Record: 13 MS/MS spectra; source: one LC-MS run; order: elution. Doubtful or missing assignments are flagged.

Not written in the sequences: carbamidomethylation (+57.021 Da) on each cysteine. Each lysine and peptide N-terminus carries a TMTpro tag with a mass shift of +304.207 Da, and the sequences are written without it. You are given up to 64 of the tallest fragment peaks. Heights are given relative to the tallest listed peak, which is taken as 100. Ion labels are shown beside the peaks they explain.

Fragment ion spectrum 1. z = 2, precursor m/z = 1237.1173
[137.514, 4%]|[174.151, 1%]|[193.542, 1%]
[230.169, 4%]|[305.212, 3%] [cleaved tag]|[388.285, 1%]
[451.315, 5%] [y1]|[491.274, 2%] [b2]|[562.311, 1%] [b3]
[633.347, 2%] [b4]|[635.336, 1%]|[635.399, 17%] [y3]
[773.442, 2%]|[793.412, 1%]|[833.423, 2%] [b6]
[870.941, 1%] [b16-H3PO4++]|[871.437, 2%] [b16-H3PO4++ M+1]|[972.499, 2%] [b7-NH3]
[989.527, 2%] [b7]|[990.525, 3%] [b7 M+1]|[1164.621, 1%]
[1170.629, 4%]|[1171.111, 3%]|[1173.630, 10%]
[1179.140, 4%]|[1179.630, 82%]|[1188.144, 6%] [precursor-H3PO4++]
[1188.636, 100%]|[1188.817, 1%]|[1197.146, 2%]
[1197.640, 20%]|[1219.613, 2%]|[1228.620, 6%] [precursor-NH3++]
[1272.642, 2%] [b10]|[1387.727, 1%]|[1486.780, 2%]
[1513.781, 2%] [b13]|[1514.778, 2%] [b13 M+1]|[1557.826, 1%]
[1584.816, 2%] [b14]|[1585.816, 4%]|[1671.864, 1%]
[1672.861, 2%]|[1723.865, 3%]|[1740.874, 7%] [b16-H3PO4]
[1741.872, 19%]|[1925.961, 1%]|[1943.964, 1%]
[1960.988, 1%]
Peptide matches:
1. GEAAAERPGEAAVASS(ph)PSK [0.95]
Monoisotopic mass: 2472.2507 Da; Explained intensity: 19%; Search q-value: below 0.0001; Neutral mass: 2472.220 Da

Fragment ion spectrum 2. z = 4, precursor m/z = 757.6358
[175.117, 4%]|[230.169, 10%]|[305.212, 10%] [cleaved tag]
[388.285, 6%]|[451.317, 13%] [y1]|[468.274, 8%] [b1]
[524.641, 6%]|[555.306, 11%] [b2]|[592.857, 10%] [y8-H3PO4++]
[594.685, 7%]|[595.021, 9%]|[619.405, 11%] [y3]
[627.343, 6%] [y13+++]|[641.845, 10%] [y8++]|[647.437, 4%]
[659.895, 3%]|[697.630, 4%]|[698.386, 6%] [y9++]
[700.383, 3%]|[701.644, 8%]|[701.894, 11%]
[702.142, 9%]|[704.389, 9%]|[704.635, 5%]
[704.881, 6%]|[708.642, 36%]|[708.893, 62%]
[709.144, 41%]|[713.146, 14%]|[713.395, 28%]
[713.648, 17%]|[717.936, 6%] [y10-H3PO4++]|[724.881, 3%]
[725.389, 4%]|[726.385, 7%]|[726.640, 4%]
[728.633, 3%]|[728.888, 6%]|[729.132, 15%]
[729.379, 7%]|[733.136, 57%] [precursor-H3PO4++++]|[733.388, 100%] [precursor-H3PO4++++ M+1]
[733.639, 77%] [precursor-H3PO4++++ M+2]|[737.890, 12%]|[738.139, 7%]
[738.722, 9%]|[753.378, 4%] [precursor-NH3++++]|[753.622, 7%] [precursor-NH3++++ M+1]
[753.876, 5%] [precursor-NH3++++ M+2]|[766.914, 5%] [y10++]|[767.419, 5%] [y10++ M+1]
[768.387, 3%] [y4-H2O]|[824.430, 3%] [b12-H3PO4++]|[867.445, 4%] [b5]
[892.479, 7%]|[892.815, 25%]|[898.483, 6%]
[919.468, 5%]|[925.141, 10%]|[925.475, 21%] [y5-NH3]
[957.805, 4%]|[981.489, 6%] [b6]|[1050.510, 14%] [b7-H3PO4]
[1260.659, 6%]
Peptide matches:
1. YSPSQNS(ph)PIHHIPSRRS(ph)PAK [0.85]
2. YSPSQNS(ph)PIHHIPS(ph)RRSPAK [0.15]
These differ only in where the modification sits.
Monoisotopic mass: 3026.5138 Da; Explained intensity: 48%; Neutral mass: 3026.514 Da

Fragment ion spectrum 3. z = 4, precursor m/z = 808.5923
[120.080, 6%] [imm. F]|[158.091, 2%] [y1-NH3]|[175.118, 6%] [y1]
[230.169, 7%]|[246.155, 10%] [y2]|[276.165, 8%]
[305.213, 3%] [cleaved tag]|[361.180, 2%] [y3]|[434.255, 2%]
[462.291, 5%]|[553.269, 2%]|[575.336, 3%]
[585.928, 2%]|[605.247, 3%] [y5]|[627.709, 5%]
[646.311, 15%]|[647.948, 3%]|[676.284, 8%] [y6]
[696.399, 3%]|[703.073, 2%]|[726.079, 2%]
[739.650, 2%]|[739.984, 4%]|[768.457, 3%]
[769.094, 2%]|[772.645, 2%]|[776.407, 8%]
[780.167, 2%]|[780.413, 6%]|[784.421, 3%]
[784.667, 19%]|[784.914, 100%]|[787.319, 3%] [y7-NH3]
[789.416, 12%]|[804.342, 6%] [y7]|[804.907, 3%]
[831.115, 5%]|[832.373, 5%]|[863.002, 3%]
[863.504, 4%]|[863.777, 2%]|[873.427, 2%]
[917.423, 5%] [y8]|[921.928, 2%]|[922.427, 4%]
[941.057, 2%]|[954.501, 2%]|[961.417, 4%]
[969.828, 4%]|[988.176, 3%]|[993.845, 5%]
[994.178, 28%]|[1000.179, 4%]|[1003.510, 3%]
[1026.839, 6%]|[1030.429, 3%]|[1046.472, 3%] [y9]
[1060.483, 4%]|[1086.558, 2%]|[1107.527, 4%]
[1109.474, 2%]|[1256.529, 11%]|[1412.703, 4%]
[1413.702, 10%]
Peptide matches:
1. RGAAS(ph)QARGS(ph)DSEDGEFEIQAEDDAR [0.30]
2. RGAASQARGS(ph)DS(ph)EDGEFEIQAEDDAR [0.30]
3. RGAAS(ph)QARGSDS(ph)EDGEFEIQAEDDAR [0.25]
These differ only in where the modification sits.
Neutral mass: 3230.340 Da

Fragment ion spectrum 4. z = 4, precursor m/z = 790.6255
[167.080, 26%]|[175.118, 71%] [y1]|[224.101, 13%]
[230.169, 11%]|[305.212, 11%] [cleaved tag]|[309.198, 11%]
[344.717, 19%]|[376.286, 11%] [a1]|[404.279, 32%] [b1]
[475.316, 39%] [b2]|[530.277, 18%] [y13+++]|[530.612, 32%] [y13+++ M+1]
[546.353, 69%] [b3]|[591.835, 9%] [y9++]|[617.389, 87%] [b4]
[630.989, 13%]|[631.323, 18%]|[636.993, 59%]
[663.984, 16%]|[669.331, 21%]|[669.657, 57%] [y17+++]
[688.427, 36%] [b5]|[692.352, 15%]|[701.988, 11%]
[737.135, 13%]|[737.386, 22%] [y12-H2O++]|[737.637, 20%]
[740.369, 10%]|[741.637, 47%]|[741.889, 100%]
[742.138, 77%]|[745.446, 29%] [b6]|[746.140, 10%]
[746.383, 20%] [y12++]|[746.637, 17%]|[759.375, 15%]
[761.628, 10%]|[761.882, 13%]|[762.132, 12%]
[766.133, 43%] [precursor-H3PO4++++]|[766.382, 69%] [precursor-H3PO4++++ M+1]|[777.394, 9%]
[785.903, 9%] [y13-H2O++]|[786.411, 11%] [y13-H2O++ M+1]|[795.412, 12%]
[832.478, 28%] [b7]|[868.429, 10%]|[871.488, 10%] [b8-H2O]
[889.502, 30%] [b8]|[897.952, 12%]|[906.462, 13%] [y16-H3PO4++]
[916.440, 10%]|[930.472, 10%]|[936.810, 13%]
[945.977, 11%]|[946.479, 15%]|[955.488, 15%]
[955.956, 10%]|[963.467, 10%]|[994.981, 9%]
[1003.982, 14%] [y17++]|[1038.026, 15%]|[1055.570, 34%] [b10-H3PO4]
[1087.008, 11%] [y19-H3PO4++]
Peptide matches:
1. VAAAAGSGPS(ph)PPGS(ph)PGHDRERQPLLDR [0.99]
Monoisotopic mass: 3158.4984 Da; Explained intensity: 53%; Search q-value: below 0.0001; Neutral mass: 3158.473 Da

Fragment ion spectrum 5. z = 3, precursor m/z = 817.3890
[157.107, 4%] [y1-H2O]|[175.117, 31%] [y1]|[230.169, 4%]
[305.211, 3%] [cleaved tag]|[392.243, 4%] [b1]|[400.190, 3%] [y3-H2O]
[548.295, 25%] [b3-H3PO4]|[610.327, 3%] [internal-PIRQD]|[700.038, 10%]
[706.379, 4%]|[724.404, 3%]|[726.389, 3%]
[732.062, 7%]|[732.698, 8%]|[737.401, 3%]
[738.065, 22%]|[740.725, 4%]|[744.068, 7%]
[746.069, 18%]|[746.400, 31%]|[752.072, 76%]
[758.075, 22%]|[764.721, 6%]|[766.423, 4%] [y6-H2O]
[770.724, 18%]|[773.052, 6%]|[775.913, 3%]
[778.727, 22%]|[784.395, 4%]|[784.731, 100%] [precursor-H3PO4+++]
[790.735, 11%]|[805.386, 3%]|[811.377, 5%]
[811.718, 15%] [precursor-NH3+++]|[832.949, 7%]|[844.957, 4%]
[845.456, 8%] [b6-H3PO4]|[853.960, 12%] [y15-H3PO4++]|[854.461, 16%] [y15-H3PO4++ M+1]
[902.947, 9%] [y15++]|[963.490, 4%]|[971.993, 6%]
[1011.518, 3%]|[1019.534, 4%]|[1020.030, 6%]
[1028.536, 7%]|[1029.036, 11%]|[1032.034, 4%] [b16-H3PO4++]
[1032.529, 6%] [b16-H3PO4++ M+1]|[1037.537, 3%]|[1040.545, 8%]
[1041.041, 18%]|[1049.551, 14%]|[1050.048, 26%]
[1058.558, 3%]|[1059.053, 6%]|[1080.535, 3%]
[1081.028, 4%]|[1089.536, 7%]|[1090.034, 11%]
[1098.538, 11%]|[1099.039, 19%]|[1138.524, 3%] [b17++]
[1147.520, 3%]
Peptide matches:
1. SSS(ph)PVTELASRS(ph)PIRQDR [0.65]
2. SSS(ph)PVTELAS(ph)RSPIRQDR [0.15]
3. another sequence or form [0.20]
These differ only in where the modification sits.
Neutral mass: 2449.145 Da

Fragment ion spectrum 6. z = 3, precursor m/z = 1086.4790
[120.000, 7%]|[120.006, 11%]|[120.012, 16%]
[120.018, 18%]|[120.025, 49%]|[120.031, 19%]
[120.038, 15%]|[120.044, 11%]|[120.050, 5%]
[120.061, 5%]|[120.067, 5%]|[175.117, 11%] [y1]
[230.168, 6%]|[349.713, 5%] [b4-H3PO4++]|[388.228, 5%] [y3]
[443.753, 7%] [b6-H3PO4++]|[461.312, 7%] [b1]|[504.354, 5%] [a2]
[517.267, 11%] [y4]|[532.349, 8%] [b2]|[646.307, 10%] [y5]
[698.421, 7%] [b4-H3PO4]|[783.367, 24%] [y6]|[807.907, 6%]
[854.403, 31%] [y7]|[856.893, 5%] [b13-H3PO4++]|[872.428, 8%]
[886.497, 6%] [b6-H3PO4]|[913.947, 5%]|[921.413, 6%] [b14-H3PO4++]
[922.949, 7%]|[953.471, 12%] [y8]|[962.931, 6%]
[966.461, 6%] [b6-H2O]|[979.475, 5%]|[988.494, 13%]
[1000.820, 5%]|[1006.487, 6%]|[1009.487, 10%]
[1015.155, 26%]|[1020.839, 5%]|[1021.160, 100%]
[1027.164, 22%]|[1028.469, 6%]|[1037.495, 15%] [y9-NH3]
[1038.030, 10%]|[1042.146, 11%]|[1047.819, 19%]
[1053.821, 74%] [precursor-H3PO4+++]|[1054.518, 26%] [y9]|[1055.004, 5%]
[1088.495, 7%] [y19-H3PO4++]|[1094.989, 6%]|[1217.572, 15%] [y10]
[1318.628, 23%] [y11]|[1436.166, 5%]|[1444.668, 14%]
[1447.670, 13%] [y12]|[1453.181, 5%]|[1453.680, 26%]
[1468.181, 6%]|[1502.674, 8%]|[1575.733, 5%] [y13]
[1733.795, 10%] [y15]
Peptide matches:
1. RAPS(ph)TSPS(ph)FEGTQETYTVAHEENVR [0.60]
2. RAPSTS(ph)PS(ph)FEGTQETYTVAHEENVR [0.20]
3. RAPS(ph)TSPSFEGT(ph)QETYTVAHEENVR [0.10]
These differ only in where the modification sits.
Neutral mass: 3256.415 Da

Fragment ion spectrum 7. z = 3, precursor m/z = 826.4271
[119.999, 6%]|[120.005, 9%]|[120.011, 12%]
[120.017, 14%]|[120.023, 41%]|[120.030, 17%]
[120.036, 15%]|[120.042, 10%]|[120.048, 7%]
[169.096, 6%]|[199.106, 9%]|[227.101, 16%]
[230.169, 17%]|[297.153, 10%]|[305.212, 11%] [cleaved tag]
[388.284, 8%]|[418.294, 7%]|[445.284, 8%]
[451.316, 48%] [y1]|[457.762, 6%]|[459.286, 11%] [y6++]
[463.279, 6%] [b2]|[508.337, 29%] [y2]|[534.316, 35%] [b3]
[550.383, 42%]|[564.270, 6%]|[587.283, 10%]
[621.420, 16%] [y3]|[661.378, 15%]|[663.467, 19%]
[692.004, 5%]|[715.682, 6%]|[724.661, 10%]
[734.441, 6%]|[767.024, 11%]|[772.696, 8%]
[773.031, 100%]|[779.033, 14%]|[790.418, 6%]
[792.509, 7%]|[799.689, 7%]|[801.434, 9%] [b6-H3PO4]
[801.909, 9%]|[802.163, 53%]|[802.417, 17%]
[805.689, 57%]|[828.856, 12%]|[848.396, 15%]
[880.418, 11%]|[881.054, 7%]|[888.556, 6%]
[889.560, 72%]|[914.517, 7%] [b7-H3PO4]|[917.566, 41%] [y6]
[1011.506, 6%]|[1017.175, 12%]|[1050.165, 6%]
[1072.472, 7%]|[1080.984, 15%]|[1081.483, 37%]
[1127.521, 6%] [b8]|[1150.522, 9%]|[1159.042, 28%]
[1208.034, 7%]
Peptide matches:
1. SAAPS(ph)TLDSSSTAPAQLGK [0.80]
2. SAAPST(ph)LDSSSTAPAQLGK [0.15]
These differ only in where the modification sits.
Neutral mass: 2476.259 Da

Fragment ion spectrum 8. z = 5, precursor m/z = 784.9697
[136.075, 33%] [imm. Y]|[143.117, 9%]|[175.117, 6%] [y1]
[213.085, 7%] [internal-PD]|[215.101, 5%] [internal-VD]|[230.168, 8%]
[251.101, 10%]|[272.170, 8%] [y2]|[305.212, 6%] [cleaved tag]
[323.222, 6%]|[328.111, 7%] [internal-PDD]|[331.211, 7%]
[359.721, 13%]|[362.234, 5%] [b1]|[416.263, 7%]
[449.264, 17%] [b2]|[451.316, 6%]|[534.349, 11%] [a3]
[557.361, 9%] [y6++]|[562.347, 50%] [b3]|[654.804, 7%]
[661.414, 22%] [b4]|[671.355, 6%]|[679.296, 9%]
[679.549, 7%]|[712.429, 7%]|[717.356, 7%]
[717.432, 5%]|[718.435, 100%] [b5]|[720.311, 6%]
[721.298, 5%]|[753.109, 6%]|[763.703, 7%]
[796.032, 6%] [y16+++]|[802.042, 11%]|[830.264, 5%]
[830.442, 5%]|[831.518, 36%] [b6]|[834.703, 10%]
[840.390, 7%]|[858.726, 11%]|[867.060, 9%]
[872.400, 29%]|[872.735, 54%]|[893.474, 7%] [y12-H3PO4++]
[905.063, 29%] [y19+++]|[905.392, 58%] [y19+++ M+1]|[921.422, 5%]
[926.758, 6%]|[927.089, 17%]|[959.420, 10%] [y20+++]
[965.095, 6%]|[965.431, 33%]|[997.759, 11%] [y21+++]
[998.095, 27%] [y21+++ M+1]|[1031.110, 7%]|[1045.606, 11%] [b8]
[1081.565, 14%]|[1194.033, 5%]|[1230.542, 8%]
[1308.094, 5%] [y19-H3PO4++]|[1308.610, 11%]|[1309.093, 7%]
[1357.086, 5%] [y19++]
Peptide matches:
1. GSLVGLVDYPDDEEEDEEEESS(ph)PRKRPR [0.75]
2. GSLVGLVDYPDDEEEDEEEES(ph)SPRKRPR [0.20]
These differ only in where the modification sits.
Neutral mass: 3919.812 Da

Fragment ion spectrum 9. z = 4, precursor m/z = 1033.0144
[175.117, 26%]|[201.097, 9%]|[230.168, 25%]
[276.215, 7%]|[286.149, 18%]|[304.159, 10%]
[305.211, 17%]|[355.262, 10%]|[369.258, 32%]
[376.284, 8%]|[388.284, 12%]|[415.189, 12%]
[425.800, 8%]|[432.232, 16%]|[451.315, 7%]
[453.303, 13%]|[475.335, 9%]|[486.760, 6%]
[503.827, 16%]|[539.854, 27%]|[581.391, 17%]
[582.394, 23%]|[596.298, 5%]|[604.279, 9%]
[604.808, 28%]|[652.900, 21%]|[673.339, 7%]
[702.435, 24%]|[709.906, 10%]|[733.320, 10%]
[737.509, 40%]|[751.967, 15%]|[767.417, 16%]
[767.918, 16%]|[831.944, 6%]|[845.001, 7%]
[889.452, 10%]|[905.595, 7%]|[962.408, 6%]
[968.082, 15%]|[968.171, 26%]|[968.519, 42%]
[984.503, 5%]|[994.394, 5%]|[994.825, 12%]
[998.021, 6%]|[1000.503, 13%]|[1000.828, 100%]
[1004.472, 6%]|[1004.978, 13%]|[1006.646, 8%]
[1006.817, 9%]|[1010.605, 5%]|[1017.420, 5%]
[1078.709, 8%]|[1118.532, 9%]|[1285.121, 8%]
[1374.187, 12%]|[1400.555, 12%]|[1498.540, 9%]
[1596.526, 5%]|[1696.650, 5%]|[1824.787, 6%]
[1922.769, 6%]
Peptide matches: no reliable match
Neutral mass: 4128.028 Da

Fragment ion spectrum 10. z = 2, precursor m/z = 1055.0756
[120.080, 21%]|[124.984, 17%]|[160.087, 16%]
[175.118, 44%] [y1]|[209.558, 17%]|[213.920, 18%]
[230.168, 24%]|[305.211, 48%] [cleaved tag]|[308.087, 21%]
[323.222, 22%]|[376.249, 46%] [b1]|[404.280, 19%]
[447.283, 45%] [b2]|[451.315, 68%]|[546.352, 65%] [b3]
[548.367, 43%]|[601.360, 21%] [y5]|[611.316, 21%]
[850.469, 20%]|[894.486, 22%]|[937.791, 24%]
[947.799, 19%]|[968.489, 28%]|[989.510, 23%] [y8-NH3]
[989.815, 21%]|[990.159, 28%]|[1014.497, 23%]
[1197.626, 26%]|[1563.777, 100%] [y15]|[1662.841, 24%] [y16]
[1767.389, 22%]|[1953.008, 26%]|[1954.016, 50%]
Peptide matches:
1. AAVPSGASTGIYEALELR [0.85]
2. another sequence or form [0.15]
Monoisotopic mass: 2108.1438 Da; Explained intensity: 40%; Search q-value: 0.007; Neutral mass: 2108.137 Da

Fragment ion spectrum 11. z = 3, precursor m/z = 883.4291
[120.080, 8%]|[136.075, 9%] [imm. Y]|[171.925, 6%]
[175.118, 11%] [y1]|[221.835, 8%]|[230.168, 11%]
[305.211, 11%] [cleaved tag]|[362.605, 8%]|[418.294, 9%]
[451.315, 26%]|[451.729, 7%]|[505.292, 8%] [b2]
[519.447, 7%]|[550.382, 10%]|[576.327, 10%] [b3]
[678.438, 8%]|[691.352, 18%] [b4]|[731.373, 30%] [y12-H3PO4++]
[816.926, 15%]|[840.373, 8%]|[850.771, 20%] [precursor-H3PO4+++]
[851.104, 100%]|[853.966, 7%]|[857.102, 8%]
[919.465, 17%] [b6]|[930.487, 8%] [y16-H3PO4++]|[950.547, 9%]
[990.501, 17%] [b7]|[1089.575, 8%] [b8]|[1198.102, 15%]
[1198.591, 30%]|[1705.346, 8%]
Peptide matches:
1. EAADLDAVPMSLS(ph)YEELVRR [0.45]
2. EAADLDAVPMS(ph)LSYEELVRR [0.45]
These differ only in where the modification sits.
Neutral mass: 2647.265 Da

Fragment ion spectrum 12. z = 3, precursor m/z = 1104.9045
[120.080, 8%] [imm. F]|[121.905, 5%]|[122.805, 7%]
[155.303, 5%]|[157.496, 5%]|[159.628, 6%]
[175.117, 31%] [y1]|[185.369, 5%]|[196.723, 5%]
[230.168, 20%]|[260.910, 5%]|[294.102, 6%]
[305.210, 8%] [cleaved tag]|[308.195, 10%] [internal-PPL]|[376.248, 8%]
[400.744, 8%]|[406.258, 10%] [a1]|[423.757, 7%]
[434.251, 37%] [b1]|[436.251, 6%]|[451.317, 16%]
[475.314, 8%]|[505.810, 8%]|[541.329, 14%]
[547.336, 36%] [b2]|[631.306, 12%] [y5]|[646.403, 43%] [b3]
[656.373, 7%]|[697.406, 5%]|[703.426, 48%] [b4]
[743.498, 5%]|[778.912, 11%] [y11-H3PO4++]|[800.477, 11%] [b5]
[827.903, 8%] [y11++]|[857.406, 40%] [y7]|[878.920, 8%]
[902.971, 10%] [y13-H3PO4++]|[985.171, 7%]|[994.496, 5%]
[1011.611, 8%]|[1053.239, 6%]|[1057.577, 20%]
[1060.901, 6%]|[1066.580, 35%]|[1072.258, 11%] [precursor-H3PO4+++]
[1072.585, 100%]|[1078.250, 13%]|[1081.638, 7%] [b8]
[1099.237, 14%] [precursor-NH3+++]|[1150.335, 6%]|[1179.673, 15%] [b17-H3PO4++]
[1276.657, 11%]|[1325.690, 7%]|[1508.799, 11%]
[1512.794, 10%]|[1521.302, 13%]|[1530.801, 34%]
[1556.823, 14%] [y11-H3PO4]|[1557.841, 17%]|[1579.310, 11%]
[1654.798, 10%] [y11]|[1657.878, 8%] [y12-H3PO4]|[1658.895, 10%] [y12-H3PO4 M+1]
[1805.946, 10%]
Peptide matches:
1. ELVGPPLAETVFTPKTS(ph)PENVQDR [0.90]
2. ELVGPPLAETVFTPKT(ph)SPENVQDR [0.05]
These differ only in where the modification sits.
Monoisotopic mass: 3311.7300 Da; Explained intensity: 45%; Neutral mass: 3311.692 Da

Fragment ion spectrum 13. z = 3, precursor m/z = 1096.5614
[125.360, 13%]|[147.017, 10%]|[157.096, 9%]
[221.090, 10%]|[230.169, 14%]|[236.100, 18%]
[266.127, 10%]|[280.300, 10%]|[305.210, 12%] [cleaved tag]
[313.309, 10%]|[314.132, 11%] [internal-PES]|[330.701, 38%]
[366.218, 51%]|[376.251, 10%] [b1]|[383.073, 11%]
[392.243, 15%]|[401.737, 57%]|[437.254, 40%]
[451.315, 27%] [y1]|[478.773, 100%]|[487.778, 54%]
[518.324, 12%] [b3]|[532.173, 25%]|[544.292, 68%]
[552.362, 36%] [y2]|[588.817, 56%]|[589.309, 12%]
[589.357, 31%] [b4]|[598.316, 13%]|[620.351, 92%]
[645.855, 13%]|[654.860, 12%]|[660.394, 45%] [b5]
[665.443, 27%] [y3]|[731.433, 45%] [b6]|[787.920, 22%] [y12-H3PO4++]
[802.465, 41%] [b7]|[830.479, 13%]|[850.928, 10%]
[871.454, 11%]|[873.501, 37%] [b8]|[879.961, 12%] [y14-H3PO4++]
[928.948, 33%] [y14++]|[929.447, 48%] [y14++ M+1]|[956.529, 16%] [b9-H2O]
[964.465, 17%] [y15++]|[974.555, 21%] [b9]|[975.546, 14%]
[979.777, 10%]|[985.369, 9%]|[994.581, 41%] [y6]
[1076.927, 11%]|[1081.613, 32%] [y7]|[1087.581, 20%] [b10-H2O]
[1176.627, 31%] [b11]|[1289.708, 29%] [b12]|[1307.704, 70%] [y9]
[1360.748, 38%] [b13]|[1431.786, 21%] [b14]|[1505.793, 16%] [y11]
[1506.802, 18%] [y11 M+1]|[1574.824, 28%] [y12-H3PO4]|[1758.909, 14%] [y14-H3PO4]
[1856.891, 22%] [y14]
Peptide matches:
1. AAAAAAAATMALAAPSS(ph)PTPESPTMLTK [0.85]
2. AAAAAAAATMALAAPSSPT(ph)PESPTMLTK [0.15]
These differ only in where the modification sits.
Monoisotopic mass: 3286.6839 Da; Explained intensity: 51%; Neutral mass: 3286.662 Da

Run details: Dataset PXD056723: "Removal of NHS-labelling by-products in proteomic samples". The study's record names Homo sapiens and Bos taurus. The study develops a post-labelling treatment to reverse over-labelling of serine, threonine and tyrosine residues by NHS-ester isobaric (TMT) reagents, aiming to improve identification and quantitation. A BSA/casein digest was treated with methanol, ammonium hydroxide, hydroxylamine or methylamine, and TMTpro-labelled Expi293 human cell peptides were quenched with Tris, hydroxylamine or methylamine, then pooled and phospho-enriched to test compatibility with phosphopeptides. Recorded for this sample: strain: Expi293; material: cell line tryptic peptides; treatment: pooled quench conditions; extract: phosphopeptide enriched (Zr IMAC); pooled channels: Tris, hydroxylamine, methylamine quench. Peptides were generated by digestion with trypsin. Fragment spectra were generated by HCD and measured on Orbitrap Ascend.